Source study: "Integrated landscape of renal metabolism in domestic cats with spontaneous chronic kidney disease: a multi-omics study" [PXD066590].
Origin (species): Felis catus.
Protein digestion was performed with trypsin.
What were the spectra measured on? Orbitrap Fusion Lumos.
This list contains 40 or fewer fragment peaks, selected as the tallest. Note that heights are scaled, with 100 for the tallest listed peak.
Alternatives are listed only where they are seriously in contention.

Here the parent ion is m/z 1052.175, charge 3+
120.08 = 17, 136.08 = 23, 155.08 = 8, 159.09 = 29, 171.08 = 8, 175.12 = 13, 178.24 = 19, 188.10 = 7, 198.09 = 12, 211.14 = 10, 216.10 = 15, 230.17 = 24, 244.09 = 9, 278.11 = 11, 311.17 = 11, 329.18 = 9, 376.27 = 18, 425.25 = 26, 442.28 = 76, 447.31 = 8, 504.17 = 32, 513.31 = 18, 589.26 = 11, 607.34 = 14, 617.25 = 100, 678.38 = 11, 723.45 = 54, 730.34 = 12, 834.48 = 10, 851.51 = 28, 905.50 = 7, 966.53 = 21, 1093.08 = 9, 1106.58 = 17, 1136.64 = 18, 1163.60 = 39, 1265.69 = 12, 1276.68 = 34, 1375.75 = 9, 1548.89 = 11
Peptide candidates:
1. NTIFTNVGETSDGGFYWEGIDQPLAPGIR 90%
Elemental formula: C142H208N36O46
Share of listed intensity explained: 52%
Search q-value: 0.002
Protein's organism: Felis catus
Measured neutral mass: 3153.503 Da
Order taken from the database: N1-T2, F4-W17, G19-I20, P23-L24, P26-I28
Assigned peaks: 120.08 Imm-F, 136.08 Imm-Y, 155.08 PG internal, 159.09 Imm-W, 175.12 y1, 188.10 a2, 198.09 b2-18, 211.14 PL internal, 216.10 b2, 244.09 DQ internal, 311.17 b3-18, 329.18 b3, 425.25 y4-17, 442.28 y4, 513.31 y5, 723.45 y7, 834.48 y8-17, 851.51 y8, 966.53 y9, 1136.64 y11, 1265.69 y12